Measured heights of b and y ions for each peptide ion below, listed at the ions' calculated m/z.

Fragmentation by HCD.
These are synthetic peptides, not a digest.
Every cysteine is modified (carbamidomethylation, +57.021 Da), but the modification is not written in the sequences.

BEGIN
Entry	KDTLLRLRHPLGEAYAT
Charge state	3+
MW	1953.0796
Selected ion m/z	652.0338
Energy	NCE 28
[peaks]
	(120.066, 40) (y1)
	(173.092, 15) (b3^2)
	(191.103, 17) (y2)
	(244.129, 2) (b2)
	(498.819, 1) (b8^2)
	(567.349, 2) (b9^2)
	(672.417, 3) (b11^2)
	(765.449, 13) (b13^2)
	(800.968, 64) (b14^2)
	(855.986, 4) (y15^2)
	(882.499, 100) (b15^2)
	(913.500, 10) (y16^2)
	(918.018, 69) (b16^2)
END

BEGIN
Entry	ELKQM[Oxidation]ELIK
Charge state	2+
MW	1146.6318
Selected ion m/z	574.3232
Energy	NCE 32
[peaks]
	(147.113, 100) (y1)
	(243.134, 9) (b2)
	(260.197, 41) (y2)
	(371.229, 6) (b3)
	(373.281, 10) (y3)
	(453.260, 64) (y7^2)
	(499.287, 7) (b4)
	(502.324, 8) (y4)
	(509.802, 32) (y8^2)
	(646.323, 15) (b5)
	(649.359, 17) (y5)
	(775.365, 10) (b6)
	(777.417, 32) (y6)
	(888.450, 11) (b7)
	(905.512, 23) (y7)
	(1001.534, 6) (b8)
END

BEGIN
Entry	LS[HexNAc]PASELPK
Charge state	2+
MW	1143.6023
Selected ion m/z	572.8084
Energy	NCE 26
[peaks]
	(244.166, 4) (y2)
	(357.250, 5) (y3)
	(371.211, 100) (y7^2)
	(404.203, 6) (b2)
	(573.324, 30) (y5)
	(644.361, 1) (y6)
	(741.414, 60) (y7)
END

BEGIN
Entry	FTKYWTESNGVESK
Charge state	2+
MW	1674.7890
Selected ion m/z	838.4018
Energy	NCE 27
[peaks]
	(147.113, 4) (y1)
	(234.145, 23) (y2)
	(249.123, 10) (b2)
	(363.187, 14) (y3)
	(377.218, 27) (b3)
	(519.277, 9) (y5)
	(540.282, 63) (b4)
	(607.777, 3) (b10^2)
	(633.320, 10) (y6)
	(714.344, 95) (y12^2)
	(720.352, 25) (y7)
	(726.361, 26) (b5)
	(764.868, 31) (y13^2)
	(827.409, 4) (b6)
	(849.395, 18) (y8)
	(950.443, 80) (y9)
	(956.451, 5) (b7)
	(1136.522, 100) (y10)
	(1299.585, 71) (y11)
	(1442.659, 4) (b12)
END

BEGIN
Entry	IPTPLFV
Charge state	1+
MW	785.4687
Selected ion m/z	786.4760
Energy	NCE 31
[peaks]
	(211.144, 73) (b2)
	(265.155, 53) (y2)
	(312.192, 35) (b3)
	(409.245, 18) (b4)
	(475.292, 100) (y4)
	(522.329, 22) (b5)
	(576.339, 12) (y5)
	(669.397, 8) (b6)
	(673.392, 16) (y6)
END

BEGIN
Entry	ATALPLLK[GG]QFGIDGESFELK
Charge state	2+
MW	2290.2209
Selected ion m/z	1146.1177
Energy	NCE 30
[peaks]
	(147.113, 5) (y1)
	(244.129, 24) (b3)
	(260.197, 9) (y2)
	(357.213, 14) (b4)
	(389.239, 7) (y3)
	(454.266, 10) (b5)
	(567.350, 18) (b6)
	(623.340, 13) (y5)
	(680.434, 8) (b7)
	(809.404, 31) (y7)
	(862.946, 14) (y14^2)
	(922.572, 11) (b8)
	(924.431, 21) (y8)
	(968.015, 100) (y16^2)
	(1024.557, 20) (y17^2)
	(1094.536, 32) (y10)
	(1197.699, 6) (b10)
	(1241.605, 30) (y11)
	(1369.663, 25) (y12)
	(1611.801, 26) (y13)
	(1935.022, 19) (y16)
END

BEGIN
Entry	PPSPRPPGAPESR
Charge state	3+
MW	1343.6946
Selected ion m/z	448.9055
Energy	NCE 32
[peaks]
	(175.119, 3) (y1)
	(195.113, 1) (b2)
	(244.627, 2) (y4^2)
	(262.151, 13) (y2)
	(405.709, 3) (y8^2)
	(488.246, 3) (y4)
	(532.286, 21) (y10^2)
	(542.283, 1) (b11^2)
	(575.802, 22) (y11^2)
	(616.305, 3) (y6)
	(624.328, 100) (y12^2)
	(713.358, 1) (y7)
	(810.410, 8) (y8)
END

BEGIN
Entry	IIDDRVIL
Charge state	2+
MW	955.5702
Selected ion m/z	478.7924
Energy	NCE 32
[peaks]
	(132.102, 4) (y1)
	(227.175, 6) (b2)
	(245.186, 3) (y2)
	(356.703, 1) (b6^2)
	(500.355, 8) (y4)
	(613.330, 6) (b5)
	(615.382, 25) (y5)
	(712.399, 15) (b6)
	(730.409, 100) (y6)
	(825.483, 4) (b7)
	(843.493, 35) (y7)
END

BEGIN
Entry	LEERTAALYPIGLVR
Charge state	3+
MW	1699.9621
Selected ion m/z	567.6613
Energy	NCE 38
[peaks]
	(175.119, 14) (y1)
	(243.134, 2) (b2)
	(274.187, 3) (y2)
	(327.719, 20) (y6^2)
	(387.271, 2) (y3)
	(409.250, 1) (y7^2)
	(444.293, 54) (y4)
	(528.278, 4) (b4)
	(557.377, 32) (y5)
	(629.325, 1) (b5)
	(654.430, 100) (y6)
	(700.362, 6) (b6)
	(729.925, 2) (y13^2)
	(771.400, 41) (b7)
	(794.446, 1) (y14^2)
	(817.493, 9) (y7)
	(884.484, 45) (b8)
	(1047.547, 12) (b9)
END